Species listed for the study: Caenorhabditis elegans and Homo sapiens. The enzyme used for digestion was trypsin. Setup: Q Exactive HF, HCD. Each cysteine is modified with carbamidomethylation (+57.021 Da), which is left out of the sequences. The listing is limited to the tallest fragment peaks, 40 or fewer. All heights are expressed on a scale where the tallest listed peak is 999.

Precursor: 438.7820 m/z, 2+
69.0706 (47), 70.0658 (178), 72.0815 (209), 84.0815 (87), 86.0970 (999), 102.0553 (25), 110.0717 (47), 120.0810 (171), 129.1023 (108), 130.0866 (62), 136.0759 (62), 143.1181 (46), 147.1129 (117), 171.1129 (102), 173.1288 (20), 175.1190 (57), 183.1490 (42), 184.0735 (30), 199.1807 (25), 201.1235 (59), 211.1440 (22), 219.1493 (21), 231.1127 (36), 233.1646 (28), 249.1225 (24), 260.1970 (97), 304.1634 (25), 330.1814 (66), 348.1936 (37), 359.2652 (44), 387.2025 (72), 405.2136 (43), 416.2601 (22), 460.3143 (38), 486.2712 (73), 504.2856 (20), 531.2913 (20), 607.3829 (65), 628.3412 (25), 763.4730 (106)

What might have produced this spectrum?
- IGVFTVLK [confident, 99%]

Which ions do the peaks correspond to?
72.0815: Imm-V | 84.0815: Imm-K-NH3 | 86.0970: Imm-L/I | 120.0810: Imm-F | 129.1023: y1-H2O+ | 130.0866: y1-NH3+ | 143.1181: a2+ | 147.1129: y1+ | 171.1129: b2+ | 173.1288: internal-TV-CO | 201.1235: internal-TV | 231.1127: internal-FT-H2O | 249.1225: internal-FT | 260.1970: y2+ | 304.1634: internal-GVF | 330.1814: internal-VFT-H2O | 348.1936: internal-VFT | 359.2652: y3+ | 405.2136: internal-GVFT | 460.3143: y4+ | 607.3829: y5+ | 763.4730: y7+

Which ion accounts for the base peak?
m/z 86.0970 is Imm-L/I: the immonium ion of leucine or isoleucine.